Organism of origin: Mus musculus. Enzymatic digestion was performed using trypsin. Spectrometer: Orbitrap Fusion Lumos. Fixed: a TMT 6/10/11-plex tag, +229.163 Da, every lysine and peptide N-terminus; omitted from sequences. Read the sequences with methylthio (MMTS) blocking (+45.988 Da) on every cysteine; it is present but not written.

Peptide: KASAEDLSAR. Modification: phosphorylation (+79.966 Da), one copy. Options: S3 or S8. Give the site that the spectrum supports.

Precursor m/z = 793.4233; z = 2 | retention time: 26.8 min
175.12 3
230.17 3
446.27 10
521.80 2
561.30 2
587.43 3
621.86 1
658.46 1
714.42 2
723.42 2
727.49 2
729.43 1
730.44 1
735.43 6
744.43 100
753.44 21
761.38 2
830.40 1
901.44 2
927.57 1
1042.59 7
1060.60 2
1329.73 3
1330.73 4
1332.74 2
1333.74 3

The residue carrying it is S3: KAS(ph)AEDLSAR. The site that agrees with y4 at 446.27, y5 at 561.30 and y7 at 761.38 is S3 and not S8.

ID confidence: 0.99
Assignments:
- 175.12: y1
- 446.27: y4
- 561.30: y5
- 761.38: y7
- 587.43: b1
- 658.46: b2
- 830.40: y8-H3PO4
- 901.44: y9-H3PO4
- 727.49: b3-H3PO4
- 927.57: b5-H3PO4
- 1042.59: b6-H3PO4
- 521.80: b6-H3PO4 2+
- 621.86: b8-H3PO4 2+
- 744.43: prec-H3PO4 2+
- 230.17: cleaved tag